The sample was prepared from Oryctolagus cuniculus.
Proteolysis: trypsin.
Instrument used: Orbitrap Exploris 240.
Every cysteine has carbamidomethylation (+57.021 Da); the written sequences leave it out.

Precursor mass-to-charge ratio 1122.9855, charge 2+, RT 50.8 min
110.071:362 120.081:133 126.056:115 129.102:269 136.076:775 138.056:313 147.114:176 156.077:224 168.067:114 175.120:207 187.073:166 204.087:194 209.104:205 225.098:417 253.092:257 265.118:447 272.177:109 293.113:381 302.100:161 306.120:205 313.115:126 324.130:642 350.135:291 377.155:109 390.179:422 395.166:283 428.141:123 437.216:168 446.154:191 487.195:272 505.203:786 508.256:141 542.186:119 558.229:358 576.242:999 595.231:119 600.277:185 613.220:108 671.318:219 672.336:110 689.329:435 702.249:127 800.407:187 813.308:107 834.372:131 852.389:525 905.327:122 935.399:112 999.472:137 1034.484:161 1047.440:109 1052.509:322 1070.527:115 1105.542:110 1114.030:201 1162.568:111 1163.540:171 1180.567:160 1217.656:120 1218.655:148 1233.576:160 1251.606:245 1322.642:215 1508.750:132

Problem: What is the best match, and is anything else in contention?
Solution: YEGSGEDGGAAAQSLYIAN[Deamidated]HAY, 0.99

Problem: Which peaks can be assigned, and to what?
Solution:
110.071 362 Imm-H
120.081 133 n/a
126.056 115 n/a
129.102 269 n/a
136.076 775 Imm-Y
138.056 313 n/a
147.114 176 n/a
156.077 224 n/a
168.067 114 n/a
175.120 207 n/a
187.073 166 internal EG
204.087 194 n/a
209.104 205 internal HA
225.098 417 internal N[Deamidated]H-CO
253.092 257 internal N[Deamidated]H
265.118 447 a2
272.177 109 n/a
293.113 381 b2
302.100 161 internal GED
306.120 205 n/a
313.115 126 n/a
324.130 642 internal AN[Deamidated]H
350.135 291 b3
377.155 109 n/a
390.179 422 y3
395.166 283 internal AN[Deamidated]HA
428.141 123 n/a
437.216 168 internal IAN[Deamidated]H
446.154 191 n/a
487.195 272 y4-H2O
505.203 786 y4
508.256 141 n/a
542.186 119 n/a
558.229 358 n/a
576.242 999 y5
595.231 119 n/a
600.277 185 n/a
613.220 108 n/a
671.318 219 n/a
672.336 110 n/a
689.329 435 y6
702.249 127 n/a
800.407 187 n/a
813.308 107 n/a
834.372 131 n/a
852.389 525 y7
905.327 122 b10-H2O
935.399 112 n/a
999.472 137 n/a
1034.484 161 y9-H2O
1047.440 109 n/a
1052.509 322 y9
1070.527 115 n/a
1105.542 110 n/a
1114.030 201 n/a
1162.568 111 y10-H2O
1163.540 171 y10-NH3
1180.567 160 y10
1217.656 120 n/a
1218.655 148 n/a
1233.576 160 y11-H2O
1251.606 245 y11
1322.642 215 y12
1508.750 132 n/a

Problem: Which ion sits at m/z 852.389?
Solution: The ion observed at m/z 852.389 is y7. It represents the last 7 residues (YIANHAY), charge 1+.

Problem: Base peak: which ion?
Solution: m/z 576.242 is due to y5, that is, the last 5 residues (ANHAY), charge 1+.

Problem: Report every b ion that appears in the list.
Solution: b2 and b3.